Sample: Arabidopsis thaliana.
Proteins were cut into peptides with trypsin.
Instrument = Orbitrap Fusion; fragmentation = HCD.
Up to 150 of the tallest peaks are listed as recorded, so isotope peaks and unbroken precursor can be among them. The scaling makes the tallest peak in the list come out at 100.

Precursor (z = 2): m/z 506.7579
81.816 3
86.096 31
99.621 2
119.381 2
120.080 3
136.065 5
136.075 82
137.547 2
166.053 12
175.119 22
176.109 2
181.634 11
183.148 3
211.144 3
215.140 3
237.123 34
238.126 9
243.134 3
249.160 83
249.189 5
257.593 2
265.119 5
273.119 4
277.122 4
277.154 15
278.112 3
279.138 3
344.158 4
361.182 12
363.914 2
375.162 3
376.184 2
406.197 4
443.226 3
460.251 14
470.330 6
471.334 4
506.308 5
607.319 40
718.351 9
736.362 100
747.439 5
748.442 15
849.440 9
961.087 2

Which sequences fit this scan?
YIEFVADR
Confidence in the match: confident

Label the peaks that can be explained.
y1 175.12
y3 361.18
y4 460.25
y5 607.32
y6 736.36
y7 849.44
b2 277.15
b3 406.20
y2-17 273.12
y3-17 344.16
y4-17 443.23
y6-18 718.35
a2 249.16
int IE-28 215.14
int IE 243.13
int EFV 376.18
immonium L/I 86.10
immonium F 120.08
immonium Y 136.08

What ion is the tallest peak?
m/z 736.362: y6, the last 6 residues (EFVADR), charge 1+.

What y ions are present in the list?
y1, y3, y4, y5, y6 and y7.